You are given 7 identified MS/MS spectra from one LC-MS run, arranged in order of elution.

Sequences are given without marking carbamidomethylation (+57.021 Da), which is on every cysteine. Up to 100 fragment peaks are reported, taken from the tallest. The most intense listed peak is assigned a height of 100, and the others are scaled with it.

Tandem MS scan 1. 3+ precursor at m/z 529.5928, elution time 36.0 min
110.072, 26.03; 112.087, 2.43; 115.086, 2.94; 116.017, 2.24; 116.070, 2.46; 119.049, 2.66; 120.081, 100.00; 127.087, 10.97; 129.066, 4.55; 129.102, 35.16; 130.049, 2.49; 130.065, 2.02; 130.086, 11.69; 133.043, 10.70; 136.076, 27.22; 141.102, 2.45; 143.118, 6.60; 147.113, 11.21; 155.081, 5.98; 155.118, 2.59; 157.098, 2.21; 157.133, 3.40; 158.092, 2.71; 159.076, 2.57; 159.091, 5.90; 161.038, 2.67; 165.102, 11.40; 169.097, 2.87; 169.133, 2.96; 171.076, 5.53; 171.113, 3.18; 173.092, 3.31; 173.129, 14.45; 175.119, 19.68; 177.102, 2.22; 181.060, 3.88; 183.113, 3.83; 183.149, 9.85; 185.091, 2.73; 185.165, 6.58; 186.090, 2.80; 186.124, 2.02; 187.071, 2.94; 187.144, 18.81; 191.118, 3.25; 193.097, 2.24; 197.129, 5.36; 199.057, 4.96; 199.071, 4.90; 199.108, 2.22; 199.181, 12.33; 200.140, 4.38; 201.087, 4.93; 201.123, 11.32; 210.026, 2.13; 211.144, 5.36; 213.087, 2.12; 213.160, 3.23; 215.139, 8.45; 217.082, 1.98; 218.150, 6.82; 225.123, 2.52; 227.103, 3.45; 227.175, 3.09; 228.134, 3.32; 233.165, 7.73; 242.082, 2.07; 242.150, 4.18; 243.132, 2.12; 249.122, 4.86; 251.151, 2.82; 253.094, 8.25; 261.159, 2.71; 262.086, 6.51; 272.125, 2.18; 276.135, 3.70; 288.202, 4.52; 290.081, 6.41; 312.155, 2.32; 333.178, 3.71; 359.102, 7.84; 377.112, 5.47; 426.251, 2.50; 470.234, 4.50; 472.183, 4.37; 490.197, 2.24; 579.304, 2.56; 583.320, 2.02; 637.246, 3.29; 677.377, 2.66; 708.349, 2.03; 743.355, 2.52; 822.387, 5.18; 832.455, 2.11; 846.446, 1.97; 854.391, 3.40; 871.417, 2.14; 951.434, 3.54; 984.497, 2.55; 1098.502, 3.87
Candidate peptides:
  CESLIIQCLHDAK | confident
Elemental formula: C66H111N19O22S2
Precursor mass error: -1.7 ppm
Explained intensity: 27%
Ions assigned: 129.102 y(1)-18, 110.072 immonium H, 130.086 y(1)-17, 201.123 y(2)-17, 147.113 y(1), 133.043 a(1), 359.102 b(3)-18, 218.150 y(2), 262.086 a(2), 290.081 b(2), 377.112 b(3), 470.234 y(4), 200.140 y(2)-18, 472.183 b(4)-18, 333.178 y(3), 854.391 y(7)-17, 984.497 y(8), 743.355 y(6), 490.197 b(4), 871.417 y(7), 583.320 y(5)

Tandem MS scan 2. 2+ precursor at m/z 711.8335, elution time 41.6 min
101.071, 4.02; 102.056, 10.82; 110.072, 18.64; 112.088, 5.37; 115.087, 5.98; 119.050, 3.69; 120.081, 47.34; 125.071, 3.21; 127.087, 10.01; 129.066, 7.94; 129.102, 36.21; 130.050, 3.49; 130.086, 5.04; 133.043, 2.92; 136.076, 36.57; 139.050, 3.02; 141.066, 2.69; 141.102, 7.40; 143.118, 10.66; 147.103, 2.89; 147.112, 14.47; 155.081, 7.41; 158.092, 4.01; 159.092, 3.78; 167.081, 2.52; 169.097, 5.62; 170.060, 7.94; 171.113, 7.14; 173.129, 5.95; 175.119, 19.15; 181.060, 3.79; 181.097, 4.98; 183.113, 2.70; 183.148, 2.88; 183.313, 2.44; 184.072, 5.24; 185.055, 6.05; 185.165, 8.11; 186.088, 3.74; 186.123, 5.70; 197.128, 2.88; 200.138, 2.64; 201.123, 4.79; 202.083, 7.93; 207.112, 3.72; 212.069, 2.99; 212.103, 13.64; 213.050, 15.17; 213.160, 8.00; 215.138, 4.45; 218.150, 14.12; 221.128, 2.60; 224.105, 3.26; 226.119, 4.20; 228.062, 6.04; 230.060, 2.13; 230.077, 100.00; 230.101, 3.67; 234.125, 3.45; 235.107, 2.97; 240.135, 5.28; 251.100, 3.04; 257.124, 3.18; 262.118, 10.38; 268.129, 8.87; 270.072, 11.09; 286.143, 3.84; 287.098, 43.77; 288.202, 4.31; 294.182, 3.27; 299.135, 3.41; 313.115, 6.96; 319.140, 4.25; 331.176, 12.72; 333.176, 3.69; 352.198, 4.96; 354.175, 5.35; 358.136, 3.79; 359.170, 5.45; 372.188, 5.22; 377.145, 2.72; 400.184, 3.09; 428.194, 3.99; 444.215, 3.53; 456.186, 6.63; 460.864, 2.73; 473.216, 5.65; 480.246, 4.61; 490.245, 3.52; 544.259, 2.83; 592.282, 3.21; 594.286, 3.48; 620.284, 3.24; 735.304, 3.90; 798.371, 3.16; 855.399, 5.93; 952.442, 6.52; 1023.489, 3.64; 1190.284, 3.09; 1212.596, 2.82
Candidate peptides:
  NDGIAPGGFNFDAK | confident
Elemental formula: C63H91N17O21
Precursor mass error: -3.6 ppm
Explained intensity: 50%
Ions assigned: 230.077 b(2), 120.081 immonium F, 287.098 b(3), 129.102 y(1)-18, 213.050 b(2)-17, 147.112 y(1), 218.150 y(2), 212.103 internal PGG, 270.072 b(3)-17, 262.118 internal GGF, 202.083 a(2), 952.442 y(9), 855.399 y(8), 473.216 internal PGGFN, 359.170 internal PGGF, 372.188 a(4), 130.086 y(1)-17, 201.123 y(2)-17, 480.246 y(4), 319.140 internal GFN, 226.119 internal APG, 333.176 y(3), 1023.489 y(10), 594.286 y(5), 620.284 internal PGGFNF, 798.371 y(7), 400.184 b(4), 212.069 b(2)-18, 377.145 internal NFD, 200.138 y(2)-18

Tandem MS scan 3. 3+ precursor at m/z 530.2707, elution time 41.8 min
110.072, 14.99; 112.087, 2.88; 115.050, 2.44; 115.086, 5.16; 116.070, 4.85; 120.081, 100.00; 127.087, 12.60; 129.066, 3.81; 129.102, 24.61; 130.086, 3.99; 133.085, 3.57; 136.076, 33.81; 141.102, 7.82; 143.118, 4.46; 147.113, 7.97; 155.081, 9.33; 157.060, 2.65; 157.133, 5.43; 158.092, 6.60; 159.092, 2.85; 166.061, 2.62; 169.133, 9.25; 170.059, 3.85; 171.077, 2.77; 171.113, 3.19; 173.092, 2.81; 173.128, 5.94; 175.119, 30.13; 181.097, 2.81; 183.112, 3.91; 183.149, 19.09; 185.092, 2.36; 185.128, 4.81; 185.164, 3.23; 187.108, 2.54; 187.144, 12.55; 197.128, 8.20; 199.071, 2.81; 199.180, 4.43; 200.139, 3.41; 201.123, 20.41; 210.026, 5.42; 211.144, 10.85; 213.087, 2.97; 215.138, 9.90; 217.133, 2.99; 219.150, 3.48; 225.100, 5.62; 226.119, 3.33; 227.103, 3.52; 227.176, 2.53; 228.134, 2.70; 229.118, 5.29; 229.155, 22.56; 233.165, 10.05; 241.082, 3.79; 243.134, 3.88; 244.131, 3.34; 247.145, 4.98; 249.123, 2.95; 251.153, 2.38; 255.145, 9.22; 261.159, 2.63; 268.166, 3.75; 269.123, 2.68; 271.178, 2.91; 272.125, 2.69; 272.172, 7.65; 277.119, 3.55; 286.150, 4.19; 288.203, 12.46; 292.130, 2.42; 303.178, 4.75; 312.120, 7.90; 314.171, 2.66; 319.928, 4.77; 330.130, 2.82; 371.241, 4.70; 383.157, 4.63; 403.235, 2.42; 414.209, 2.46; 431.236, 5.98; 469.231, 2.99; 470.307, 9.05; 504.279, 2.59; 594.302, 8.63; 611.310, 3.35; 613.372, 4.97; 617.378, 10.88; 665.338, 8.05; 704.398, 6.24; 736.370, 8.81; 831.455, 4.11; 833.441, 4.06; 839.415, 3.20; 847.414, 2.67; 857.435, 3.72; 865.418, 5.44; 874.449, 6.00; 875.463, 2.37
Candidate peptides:
  EEAAPLIEAAYQQR | confident
Elemental formula: C69H109N19O24
Precursor mass error: +0.6 ppm
Explained intensity: 21%
Ions assigned: 136.076 immonium Y, 175.119 y(1), 736.370 y(6), 594.302 y(4), 665.338 y(5), 312.120 b(3)-18, 158.092 y(1)-17, 431.236 y(3), 865.418 y(7), 303.178 y(2), 383.157 b(4)-18, 286.150 y(2)-17, 241.082 b(2)-18, 611.310 b(6), 112.087 immonium R-17, 330.130 b(3), 272.125 internal EAA, 847.414 y(7)-18, 314.171 internal IEA, 414.209 y(3)-17

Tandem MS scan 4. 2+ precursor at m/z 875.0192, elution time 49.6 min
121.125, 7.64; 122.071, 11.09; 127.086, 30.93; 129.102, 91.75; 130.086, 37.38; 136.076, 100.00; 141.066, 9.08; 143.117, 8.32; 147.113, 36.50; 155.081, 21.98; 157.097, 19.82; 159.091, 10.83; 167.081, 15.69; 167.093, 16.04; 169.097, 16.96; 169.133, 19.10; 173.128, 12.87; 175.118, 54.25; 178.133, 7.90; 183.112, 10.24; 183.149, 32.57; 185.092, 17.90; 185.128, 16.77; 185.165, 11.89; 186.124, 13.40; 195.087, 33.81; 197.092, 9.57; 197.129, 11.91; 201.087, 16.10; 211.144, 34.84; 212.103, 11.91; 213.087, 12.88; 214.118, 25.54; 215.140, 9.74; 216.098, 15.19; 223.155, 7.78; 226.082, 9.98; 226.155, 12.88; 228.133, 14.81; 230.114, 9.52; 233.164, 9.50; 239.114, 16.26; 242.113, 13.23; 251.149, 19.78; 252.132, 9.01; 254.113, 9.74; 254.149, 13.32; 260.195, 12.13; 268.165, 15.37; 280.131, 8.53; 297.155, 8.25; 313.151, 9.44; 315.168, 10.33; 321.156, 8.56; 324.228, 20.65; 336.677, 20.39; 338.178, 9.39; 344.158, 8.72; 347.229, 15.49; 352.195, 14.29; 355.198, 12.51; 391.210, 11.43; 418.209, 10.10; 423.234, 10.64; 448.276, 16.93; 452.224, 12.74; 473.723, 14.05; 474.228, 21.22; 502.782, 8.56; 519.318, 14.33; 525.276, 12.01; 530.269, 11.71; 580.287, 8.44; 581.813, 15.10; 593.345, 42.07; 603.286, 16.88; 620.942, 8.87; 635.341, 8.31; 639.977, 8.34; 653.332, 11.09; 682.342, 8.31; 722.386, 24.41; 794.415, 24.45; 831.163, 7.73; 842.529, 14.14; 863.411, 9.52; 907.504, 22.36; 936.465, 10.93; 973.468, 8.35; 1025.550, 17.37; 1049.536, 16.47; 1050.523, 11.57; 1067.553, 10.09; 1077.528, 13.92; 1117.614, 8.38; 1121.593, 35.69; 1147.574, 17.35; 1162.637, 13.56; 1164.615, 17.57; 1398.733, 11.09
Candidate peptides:
  VNTQTHLLPILATSLK | confident
Elemental formula: C79H137N21O23
Precursor mass error: +2.4 ppm
Explained intensity: 21%
Ions assigned: 129.102 y(1)-18, 130.086 y(1)-17, 147.113 y(1), 214.118 b(2), 794.415 b(7), 907.504 b(8), 448.276 y(4), 347.229 y(3), 519.318 y(5), 842.529 y(8), 186.124 a(2), 260.195 y(2), 315.168 b(3), 197.092 b(2)-17, 502.782 b(9)^2, 297.155 b(3)-18

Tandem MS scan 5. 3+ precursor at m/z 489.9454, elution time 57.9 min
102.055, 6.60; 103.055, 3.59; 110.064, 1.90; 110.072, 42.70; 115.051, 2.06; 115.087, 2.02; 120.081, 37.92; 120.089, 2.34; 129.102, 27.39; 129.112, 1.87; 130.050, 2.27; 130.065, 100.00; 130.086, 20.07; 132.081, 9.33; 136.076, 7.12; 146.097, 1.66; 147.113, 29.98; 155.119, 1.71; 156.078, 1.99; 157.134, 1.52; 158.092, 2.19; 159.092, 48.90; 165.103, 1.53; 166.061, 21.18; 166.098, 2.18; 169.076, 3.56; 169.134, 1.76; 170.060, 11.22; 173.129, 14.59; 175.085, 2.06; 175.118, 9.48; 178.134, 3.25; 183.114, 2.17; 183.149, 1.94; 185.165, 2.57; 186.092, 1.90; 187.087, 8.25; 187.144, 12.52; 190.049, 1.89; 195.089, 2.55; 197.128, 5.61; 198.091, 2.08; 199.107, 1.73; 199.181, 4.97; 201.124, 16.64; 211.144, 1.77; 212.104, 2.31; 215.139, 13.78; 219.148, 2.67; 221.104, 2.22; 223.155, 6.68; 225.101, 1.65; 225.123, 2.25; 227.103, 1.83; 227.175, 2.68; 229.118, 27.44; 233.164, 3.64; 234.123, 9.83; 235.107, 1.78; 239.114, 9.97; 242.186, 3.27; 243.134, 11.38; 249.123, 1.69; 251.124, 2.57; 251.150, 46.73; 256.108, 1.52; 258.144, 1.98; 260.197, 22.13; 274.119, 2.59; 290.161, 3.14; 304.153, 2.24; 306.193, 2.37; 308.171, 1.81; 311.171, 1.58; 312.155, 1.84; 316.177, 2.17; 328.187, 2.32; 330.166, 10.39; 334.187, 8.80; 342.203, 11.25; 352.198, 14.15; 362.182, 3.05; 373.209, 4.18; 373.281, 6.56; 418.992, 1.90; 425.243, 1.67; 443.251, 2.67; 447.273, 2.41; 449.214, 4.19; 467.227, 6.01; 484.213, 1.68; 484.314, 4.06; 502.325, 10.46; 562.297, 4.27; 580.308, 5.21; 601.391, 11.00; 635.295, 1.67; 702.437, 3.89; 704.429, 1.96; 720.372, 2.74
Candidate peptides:
  IHTIDWTVELLK | confident
Elemental formula: C69H110N16O19
Precursor mass error: +0.7 ppm
Explained intensity: 45%
Ions assigned: 159.092 immonium W, 251.150 b(2), 110.072 immonium H, 147.113 y(1), 129.102 y(1)-18, 260.197 y(2), 130.086 y(1)-17, 352.198 b(3), 187.144 y(3)^2, 342.203 internal VEL, 601.391 y(5), 502.325 y(4), 330.166 internal TID, 334.187 b(3)-18, 223.155 a(2), 102.055 immonium E, 373.281 y(3), 467.227 internal HTID, 580.308 b(5), 562.297 b(5)-18, 484.314 y(4)-18, 702.437 y(6), 242.186 y(2)-18, 443.251 internal TVEL, 447.273 b(4)-18, 312.155 internal TID-18

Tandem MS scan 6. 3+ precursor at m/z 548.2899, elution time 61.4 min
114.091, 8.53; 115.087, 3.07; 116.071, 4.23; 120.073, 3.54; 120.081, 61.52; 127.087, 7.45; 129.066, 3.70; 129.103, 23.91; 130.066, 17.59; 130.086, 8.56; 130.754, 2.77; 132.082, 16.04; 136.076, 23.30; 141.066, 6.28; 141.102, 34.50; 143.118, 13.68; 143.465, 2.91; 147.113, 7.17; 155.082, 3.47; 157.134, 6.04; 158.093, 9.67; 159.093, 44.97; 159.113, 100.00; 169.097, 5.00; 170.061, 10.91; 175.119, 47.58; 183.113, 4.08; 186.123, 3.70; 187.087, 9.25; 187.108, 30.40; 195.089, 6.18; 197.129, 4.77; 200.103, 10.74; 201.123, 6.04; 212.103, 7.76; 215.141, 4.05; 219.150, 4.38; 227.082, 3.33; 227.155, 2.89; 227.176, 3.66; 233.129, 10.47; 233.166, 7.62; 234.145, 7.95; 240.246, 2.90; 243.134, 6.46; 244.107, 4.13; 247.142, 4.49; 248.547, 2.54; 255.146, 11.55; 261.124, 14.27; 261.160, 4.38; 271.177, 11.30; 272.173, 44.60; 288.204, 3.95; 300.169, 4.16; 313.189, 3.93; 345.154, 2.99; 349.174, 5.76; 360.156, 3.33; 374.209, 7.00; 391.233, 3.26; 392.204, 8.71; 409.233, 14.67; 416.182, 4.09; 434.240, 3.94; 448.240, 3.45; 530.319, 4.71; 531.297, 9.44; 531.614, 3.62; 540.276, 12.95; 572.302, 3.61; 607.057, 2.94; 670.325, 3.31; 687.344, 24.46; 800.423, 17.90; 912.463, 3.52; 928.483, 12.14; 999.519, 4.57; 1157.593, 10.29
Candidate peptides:
  SVLWGTAQLFMHPR | confident
Elemental formula: C76H115N21O18S
Precursor mass error: +1.8 ppm
Explained intensity: 55%
Ions assigned: 159.113 a(2), 120.081 immonium F, 175.119 y(1), 159.093 immonium W, 272.173 y(2), 187.108 b(2), 687.344 y(5), 800.423 y(6), 409.233 y(3), 540.276 y(4), 928.483 y(7), 255.146 y(2)-17, 200.103 internal AQ, 1157.593 y(10), 158.093 y(1)-17, 392.204 y(3)-17, 233.166 internal LF-28, 169.097 b(2)-18, 999.519 y(8), 261.160 internal LF, 244.107 internal WG, 313.189 internal AQL, 670.325 y(5)-17

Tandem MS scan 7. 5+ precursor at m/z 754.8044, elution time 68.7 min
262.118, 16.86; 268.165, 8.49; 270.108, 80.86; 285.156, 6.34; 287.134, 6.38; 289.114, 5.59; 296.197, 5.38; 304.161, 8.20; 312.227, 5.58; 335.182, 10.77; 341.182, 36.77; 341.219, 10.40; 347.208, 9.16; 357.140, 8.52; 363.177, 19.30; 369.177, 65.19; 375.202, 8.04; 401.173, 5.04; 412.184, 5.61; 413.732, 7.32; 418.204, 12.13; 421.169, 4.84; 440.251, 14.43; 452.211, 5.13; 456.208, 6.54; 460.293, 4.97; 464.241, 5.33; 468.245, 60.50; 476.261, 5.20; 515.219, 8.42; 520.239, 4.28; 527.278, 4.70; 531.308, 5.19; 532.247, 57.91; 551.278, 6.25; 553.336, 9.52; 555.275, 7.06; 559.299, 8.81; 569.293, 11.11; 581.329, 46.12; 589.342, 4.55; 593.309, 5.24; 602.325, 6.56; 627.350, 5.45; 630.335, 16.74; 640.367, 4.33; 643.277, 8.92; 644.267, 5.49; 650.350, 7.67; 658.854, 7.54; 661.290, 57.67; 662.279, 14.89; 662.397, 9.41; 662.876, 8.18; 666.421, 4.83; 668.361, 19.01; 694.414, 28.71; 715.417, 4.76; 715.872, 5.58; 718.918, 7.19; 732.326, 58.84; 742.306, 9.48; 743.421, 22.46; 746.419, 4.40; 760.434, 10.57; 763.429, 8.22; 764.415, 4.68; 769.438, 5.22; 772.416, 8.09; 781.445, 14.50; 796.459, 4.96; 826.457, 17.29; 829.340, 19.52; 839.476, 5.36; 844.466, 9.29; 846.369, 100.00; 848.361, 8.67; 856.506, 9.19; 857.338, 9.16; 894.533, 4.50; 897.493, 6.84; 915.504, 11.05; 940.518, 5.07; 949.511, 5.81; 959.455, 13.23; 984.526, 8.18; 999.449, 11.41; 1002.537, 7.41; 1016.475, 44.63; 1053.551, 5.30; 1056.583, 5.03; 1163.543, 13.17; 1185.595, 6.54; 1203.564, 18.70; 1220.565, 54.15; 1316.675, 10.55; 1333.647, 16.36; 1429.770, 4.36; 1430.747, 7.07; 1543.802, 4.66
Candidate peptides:
  LSPGDVVIIPAGHPVAITASSNLNLLGFGINAENNER | probable
Elemental formula: C166H269N47O53
Precursor mass error: +1.5 ppm
Explained intensity: 65%
Ions assigned: 846.369 y(7), 270.108 internal PGD, 369.177 internal PGDV, 468.245 internal PGDVV, 732.326 y(6), 532.247 y(4), 661.290 y(5), 1220.565 y(11), 581.329 internal PGDVVI, 1016.475 y(9), 829.340 y(7)-17, 363.177 internal PAGH, 668.361 b(7), 262.118 internal GFG, 1333.647 y(12), 781.445 b(8), 959.455 y(8), 1163.543 y(10), 418.204 y(3), 999.449 y(9)-17, 569.293 b(6), 341.219 internal LNL, 553.336 internal PVAITA, 643.277 y(5)-18, 559.299 internal PAGHPV, 357.140 internal SPGD, 268.165 internal PVA, 515.219 y(4)-17, 763.429 b(8)-18, 304.161 y(2), 375.202 internal LGFG, 650.350 b(7)-18, 287.134 y(2)-17, 285.156 internal GIN, 551.278 b(6)-18, 289.114 internal SSN, 312.227 internal VVI, 644.267 y(5)-17, 452.211 b(5)-18, 401.173 y(3)-17, 894.533 b(9), 640.367 a(7)

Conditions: Digestion was done with trypsin. Spectra were acquired by HCD fragmentation.